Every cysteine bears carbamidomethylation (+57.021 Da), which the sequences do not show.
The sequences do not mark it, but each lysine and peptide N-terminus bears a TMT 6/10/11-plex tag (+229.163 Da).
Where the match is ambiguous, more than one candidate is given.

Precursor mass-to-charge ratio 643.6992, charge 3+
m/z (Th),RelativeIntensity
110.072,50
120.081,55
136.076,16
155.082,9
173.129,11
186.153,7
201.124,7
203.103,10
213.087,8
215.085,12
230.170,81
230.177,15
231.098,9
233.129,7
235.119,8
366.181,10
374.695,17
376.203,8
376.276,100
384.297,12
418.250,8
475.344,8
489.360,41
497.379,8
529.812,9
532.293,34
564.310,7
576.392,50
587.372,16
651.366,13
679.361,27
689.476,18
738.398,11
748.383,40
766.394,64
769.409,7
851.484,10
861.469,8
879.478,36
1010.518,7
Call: TSNFSLMTELSIK [0.99]
Modified residues: only the fixed ones; Chemical formula: C80[13C]8H147N17[15N]2O26S; Mass error: +3.3 ppm; Share of listed intensity explained: 74%; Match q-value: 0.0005; Neutral mass: 1928.076 Da; Stretches of unproven order: T1-S2, T8-E9
Marked peaks: y1 at 376.276, y2 at 489.360, y3 at 576.392, y4 at 689.476, b2 at 418.250, b3 at 532.293, b4 at 679.361, b5 at 766.394, b6 at 879.478, b7 at 1010.518, b5-H2O at 748.383, b6-H2O at 861.469, a4 at 651.366, a5 at 738.398, a6 at 851.484, internal SL-CO at 173.129, internal SL at 201.124, internal TE-CO at 203.103, internal TE-H2O at 213.087, internal TE at 231.098, imm(F) at 120.081, tag ion at 230.170

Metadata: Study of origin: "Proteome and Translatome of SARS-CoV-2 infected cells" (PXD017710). Organism of origin: Homo sapiens. Digestion protease: trypsin. Which instrument and fragmentation? Q Exactive HF and HCD.